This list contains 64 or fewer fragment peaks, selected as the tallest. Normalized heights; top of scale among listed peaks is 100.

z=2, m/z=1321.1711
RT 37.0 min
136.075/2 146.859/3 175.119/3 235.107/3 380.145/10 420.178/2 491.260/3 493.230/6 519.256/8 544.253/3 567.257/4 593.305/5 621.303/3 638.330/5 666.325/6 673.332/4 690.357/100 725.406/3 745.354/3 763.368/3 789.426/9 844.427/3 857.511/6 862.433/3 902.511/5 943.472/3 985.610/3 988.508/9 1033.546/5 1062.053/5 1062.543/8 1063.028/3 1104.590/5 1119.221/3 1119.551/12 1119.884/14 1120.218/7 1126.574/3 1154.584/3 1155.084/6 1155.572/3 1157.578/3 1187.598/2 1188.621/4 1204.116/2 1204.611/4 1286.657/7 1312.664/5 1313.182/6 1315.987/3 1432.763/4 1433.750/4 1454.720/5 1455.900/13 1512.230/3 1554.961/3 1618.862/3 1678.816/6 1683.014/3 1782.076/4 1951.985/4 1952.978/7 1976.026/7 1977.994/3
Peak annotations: 136.075 = imm(Y), 175.119 = y1+, 235.107 = b2+, 491.260 = a6+, 519.256 = b6+, 544.253 = internal PSACGK, 593.305 = y5+, 638.330 = a7+, 666.325 = b7+, 673.332 = y6-NH3+, 690.357 = y6+, 789.426 = y7+, 902.511 = y8+, 988.508 = y19++, 1033.546 = y9+, 1104.590 = y10+, 1154.584 = y23++, 1155.084 = y23++ iso1, 1204.116 = y24++, 1204.611 = y24++ iso1, 1312.664 = precursor-NH3++, 1432.763 = y13+, 1951.985 = b20+, 1952.978 = b20+ iso1, 1976.026 = y19+
Sequence: AYVGGAFPSACGKTNLAMLVPPASYR
Chance of being right: 99%
Modifications: none; Precursor mass error: +3.2 ppm; Explained intensity: 54%; Cleavages seen: 12 of 25; Species: Akkermansia muciniphila; Observed mass: 2640.328 Da; Order not shown by the fragments: A1-Y2, G4-A6, P8-K13, T14-L16, P22-Y25

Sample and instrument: Species of origin: Akkermansia muciniphila ATCC BAA-835. Conditions of this sample: strain: MucT (ATCC BAA-835); material: cells; medium: basal medium; treatment: vehicle control; time: 21 h. The protease used was trypsin. Acquisition: HCD on Orbitrap Exploris 480.